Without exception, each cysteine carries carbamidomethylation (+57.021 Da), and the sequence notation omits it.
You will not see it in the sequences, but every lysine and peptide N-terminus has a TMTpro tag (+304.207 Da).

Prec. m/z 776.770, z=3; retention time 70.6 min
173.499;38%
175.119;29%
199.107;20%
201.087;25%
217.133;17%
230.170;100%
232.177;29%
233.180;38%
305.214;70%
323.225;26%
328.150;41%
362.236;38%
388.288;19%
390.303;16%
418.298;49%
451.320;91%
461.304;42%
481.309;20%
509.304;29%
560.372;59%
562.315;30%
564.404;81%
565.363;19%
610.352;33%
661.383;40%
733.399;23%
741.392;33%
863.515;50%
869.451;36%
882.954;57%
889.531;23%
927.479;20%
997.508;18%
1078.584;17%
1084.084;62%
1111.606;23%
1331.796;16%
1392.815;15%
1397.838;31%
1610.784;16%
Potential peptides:
1. GFTMQQAAGLRPSDLK, probability 0.99
Calculated mass: 2327.2917 Da; Protein: Retinaldehyde-binding protein 1 (Rlbp1, A6JC48); Protein's organism: Rattus norvegicus; Order taken from the database: A7-R11, P12-D14
What each peak is: cleaved tag at 305.214, b1 at 362.236, y1 at 451.320, a2 at 481.309, b2 at 509.304, y2 at 564.404, b3 at 610.352, b11^2+ at 733.399, b4 at 741.392, y5 at 863.515, b5 at 869.451, b14^2+ at 882.954, b6 at 997.508, y10 at 1331.796

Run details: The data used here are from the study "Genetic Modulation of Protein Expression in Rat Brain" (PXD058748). The origin of the sample is Rattus norvegicus. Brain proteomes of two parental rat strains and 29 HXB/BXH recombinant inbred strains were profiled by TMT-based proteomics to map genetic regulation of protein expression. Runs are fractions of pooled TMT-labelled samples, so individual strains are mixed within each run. Recorded for this sample: material: whole brain. Proteins were subjected to digestion with trypsin. For these measurements the instrument was Orbitrap Fusion and fragmentation was done by HCD.